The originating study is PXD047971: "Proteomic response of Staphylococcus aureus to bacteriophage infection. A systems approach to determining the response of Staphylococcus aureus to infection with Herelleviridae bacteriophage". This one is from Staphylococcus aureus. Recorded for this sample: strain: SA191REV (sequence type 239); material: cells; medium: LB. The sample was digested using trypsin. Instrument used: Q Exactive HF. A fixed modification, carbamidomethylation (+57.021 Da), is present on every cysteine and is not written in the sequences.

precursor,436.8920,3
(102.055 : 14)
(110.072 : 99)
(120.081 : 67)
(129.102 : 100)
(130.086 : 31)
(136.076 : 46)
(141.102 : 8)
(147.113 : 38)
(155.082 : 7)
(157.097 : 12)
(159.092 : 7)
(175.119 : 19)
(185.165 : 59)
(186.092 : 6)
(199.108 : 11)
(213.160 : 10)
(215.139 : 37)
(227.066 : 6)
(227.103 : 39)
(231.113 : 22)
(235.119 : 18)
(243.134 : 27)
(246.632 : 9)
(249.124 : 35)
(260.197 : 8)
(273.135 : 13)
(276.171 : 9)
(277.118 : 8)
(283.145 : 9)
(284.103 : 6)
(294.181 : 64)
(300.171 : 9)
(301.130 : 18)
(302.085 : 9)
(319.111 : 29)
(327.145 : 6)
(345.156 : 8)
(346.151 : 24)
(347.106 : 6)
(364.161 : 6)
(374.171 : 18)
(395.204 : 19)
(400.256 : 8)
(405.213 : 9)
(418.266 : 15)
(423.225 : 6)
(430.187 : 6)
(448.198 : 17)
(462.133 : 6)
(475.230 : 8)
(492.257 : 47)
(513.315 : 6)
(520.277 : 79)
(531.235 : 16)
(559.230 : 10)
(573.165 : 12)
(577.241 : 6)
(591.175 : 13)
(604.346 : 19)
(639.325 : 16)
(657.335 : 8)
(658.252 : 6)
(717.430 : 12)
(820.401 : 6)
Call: VLEFYHPEFK, probability 99%
Chemical formula: C65H89N13O16; Precursor error: -0.7 ppm; Intensity explained: 73%; Cleavages seen: 7 of 9; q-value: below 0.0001; From protein: UPF0473 protein SAV1615 (SAV1615, Q99TN4); Protein positions: 34-43; Observed mass: 1307.654 Da; Residues the ladder does not order: V1-L2, E3-F4
Marked peaks:
y1	147.113
y2	294.181
y3	423.225
y4	520.277
y5	657.335
y6	820.401
b2	213.160
b6++	395.204
y1-H2O	129.102
y1-NH3	130.086
y2-H2O	276.171
y3-H2O	405.213
y5-H2O	639.325
y7-H2O++	475.230
a2	185.165
int. PE-CO	199.108
int. LE-CO	215.139
int. PE	227.103
int. HP	235.119
int. LE	243.134
int. EF-CO	249.124
int. YH-CO	273.135
int. EF	277.118
int. YH	301.130
int. HPE-H2O	346.151
int. HPE	364.161
int. PEF	374.171
int. FYH	448.198
int. EFYH	577.241
immonium E	102.055
immonium H	110.072
immonium F	120.081
immonium Y	136.076